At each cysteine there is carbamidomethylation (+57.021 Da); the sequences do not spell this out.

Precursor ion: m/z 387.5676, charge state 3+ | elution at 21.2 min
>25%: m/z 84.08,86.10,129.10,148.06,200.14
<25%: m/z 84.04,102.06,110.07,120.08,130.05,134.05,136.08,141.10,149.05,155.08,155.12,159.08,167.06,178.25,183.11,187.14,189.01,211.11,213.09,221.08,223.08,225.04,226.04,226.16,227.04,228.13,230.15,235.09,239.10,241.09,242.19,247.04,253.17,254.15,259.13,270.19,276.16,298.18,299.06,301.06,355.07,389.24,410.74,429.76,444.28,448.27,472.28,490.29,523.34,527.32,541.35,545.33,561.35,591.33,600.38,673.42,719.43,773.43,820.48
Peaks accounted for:
mz,ion
148.06,y1 +E
276.16,y2 +K
389.24,y3 +I
490.29,y4 +T
591.33,y5 +T
719.43,y6 +K
820.48,y7 +T
410.74,y7(2+)
228.13,b2 +IN
130.05,y1-H2O
259.13,y2-NH3
472.28,y4-H2O
211.11,b2-NH3
200.14,a2
444.28,int ITKT
84.04,E-H2O immonium
84.08,K-NH3 immonium
86.10,L/I immonium
102.06,E immonium
Proposed peptide: INITKTTIKE (99%)
Molecular formula: C51H93N13O17; Theoretical neutral mass: 1159.6812 Da; Backbone bonds with an ion: 8 of 9; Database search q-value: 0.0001; Taxon: Homo sapiens; Residues whose order the peaks leave open: I1-N2

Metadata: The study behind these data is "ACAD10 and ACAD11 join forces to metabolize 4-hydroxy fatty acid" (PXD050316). Sample species: Homo sapiens. The sample: material: cell lysate affinity pull-down; extract: anti-HA pull-down. Proteolytic enzyme: Glu-C. Tandem mass spectra were obtained on Orbitrap Fusion Lumos by means of HCD fragmentation.